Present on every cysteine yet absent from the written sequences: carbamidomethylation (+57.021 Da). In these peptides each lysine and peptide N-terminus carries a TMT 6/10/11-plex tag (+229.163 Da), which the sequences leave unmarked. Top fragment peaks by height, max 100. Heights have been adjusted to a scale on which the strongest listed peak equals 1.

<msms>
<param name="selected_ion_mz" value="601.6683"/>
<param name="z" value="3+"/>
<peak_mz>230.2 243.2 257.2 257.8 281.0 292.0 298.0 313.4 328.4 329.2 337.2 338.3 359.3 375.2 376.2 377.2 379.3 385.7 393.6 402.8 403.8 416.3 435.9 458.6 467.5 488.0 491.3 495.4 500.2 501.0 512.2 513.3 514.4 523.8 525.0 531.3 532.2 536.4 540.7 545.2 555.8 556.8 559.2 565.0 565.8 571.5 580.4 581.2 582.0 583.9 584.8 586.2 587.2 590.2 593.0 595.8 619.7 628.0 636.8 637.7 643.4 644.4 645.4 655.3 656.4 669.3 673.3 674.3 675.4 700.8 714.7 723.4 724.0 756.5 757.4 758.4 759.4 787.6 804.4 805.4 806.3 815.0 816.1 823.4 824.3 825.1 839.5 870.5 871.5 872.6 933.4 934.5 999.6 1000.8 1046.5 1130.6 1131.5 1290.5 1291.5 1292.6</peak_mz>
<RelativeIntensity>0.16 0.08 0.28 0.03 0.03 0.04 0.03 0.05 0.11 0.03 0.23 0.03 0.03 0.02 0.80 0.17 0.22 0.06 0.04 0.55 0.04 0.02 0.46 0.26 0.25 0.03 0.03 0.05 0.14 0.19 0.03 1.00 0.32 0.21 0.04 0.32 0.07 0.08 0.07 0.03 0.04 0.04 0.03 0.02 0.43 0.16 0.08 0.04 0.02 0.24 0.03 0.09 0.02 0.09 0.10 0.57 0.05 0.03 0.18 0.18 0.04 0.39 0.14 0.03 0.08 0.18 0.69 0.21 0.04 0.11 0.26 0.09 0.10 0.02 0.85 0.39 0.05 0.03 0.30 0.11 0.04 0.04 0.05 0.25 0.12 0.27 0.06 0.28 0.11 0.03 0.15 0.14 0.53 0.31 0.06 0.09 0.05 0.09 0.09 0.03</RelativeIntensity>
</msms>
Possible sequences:
#1 SVDILLEMCHK - 99%
Modifications: only the fixed ones
Molecular formula: C73[13C]8H137N17[15N]2O22S2
Calculated monoisotopic mass: 1801.9836 Da
Error: -0.3 ppm
Source protein: T-complex protein 1 subunit delta (CCT4, P39078)
Taxon: Saccharomyces cerevisiae
Measured neutral mass: 1801.983 Da
Interpreted peaks:
y2++	257.2
y3++	337.2
y1	376.2
y1 isotope	377.2
b5++	379.3
y4++	402.8
b2	416.3
b6++	435.9
y5++	467.5
y2-H2O	495.4
b7++	500.2
y2	513.3
y2 isotope	514.4
y6++	523.8
b3	531.3
b3 isotope	532.2
b8++	565.8
y7-H2O++	571.5
y7++	580.4
parent-H2O+++	595.8
y8++ or b9-H2O++	636.8
b4	644.4
b4 isotope	645.4
y3	673.3
y3 isotope	674.3
b10++	714.7
b5	757.4
b5 isotope	758.4
y4	804.4
y4 isotope	805.4
b6	870.5
b6 isotope	871.5
y5	933.4
b7	999.6
y6	1046.5
b8	1130.6
b8 isotope	1131.5

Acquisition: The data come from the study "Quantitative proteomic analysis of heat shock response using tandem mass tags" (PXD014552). Source species: Saccharomyces cerevisiae. Fragment masses are of low resolution, good to about 0.5 m/z.